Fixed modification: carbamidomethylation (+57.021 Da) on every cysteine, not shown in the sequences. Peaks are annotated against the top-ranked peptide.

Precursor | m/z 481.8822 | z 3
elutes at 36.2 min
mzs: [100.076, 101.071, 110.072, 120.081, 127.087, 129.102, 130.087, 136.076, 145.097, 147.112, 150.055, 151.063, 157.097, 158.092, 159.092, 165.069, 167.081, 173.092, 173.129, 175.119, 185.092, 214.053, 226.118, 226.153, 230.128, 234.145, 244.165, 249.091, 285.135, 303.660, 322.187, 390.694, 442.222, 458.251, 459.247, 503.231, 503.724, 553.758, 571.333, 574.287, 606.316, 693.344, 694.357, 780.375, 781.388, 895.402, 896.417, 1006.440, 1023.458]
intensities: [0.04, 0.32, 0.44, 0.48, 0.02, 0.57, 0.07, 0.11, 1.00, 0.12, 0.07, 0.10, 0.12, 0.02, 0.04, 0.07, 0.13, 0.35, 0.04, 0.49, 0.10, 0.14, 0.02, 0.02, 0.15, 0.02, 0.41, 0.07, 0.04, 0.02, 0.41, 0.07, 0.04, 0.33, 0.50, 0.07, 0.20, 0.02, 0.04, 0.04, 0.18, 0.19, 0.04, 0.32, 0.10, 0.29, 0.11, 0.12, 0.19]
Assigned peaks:
ion	m/z
imm(Q)	101.071
imm(H)	110.072
imm(F)	120.081
a2	145.097
y1-NH3	158.092
b2	173.092
y1	175.119
y3^2	230.128
internal-TM[+15.9949]	249.091
internal-FH	285.135
y4^2	303.660
y2	322.187
y6^2	390.694
y3-NH3	442.222
y3	459.247
y8-H2O^2	503.231
y8-NH3^2	503.724
y4	606.316
y5	693.344
y6	780.375
y7	895.402
y8-NH3	1006.440
y8	1023.458
Top candidate: TATM[+15.9949]QDSSFHFR (very high, 99%)
Modifications: oxidation on M4 | Chemical formula: C61H90N18O21S | Calculated mass: 1442.6249 Da | Matched intensity: 67% | Backbone bonds with an ion: 9 of 11

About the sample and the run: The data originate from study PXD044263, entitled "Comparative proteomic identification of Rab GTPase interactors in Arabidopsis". Organism(s): Arabidopsis thaliana. Recorded for this sample: strain: Col-0; material: roots; treatment: naphthyl acetic acid; dose: 5 µM; time: 3 days after treatment (17 days growth); medium: 0.3x Murashige and Skoog, 1% sucrose, liquid; extract: anti-GFP co-immunoprecipitation of crosslinked microsomes. Digested with trypsin. Tandem mass spectra were obtained on Q Exactive.